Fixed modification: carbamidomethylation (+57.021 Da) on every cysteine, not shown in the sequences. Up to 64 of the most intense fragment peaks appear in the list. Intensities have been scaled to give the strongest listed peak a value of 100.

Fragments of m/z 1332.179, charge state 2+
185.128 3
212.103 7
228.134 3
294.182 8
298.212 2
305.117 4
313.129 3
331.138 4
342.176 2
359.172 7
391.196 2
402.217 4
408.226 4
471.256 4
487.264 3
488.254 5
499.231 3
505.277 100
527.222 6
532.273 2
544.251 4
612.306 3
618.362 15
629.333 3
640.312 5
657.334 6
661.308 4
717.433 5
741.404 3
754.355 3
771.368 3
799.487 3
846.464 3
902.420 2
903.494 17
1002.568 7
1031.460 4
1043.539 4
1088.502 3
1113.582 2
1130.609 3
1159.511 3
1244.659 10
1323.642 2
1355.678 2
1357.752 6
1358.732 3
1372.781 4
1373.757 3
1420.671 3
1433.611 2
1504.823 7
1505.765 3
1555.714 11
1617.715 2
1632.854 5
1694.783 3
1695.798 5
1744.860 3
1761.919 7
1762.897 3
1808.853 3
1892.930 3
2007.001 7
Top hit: WSGVNINMEQFLNQVGEVIPNFK
ID confidence: 90%
Could also be: none
Theoretical neutral mass: 2662.3214 Da
Cleavages seen: 18 of 22
From protein: N-acetylneuraminate lyase (PSYICH_LOCUS182, A0A9P0CFJ9)
Species: Psylliodes chrysocephalus
Residues the ladder does not order: W1-G3, V4-N5, F22-K23
Fragment annotation: y4 (505.277), y8 (903.494), y5 (618.362), y11 (1244.659), y2 (294.182), y13 (1504.823), y15 (1761.919), y17 (2007.001), y9 (1002.568), INM internal (359.172), PN internal (212.103), y12 (1357.752), b5-NH3 (527.222), b6 (657.334), y6 (717.433), b6-NH3 (640.312), y4-NH3 (488.254), y14 (1632.854), b9 (1031.460), y3 (408.226), b3 (331.138), b5 (544.251), y16 (1892.930), y4-H2O (487.264), NI internal (228.134), y7 (846.464), b3-H2O (313.129), y10 (1130.609), b7 (771.368), y15-NH3 (1744.860), b10 (1159.511), b7-NH3 (754.355), y10-NH3 (1113.582), y3-NH3 (391.196), prec-NH3++ (1323.642), NIN internal (342.176), b8 (902.420)

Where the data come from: The sample was sourced from Psylliodes chrysocephalus. The study asks whether the microRNA pathway regulates obligatory summer dormancy (aestivation) in the cabbage stem flea beetle. Female adults fed dsRNA against Dicer-1 and Drosha, or control dsRNA against GFP, were sampled before aestivation (5 days) and during aestivation (15 days), with controls also at 30 days. Whole-body proteomes were compared by label-free quantification. Proteins were proteolysed with trypsin. Instrument: Q Exactive (fragmentation by HCD).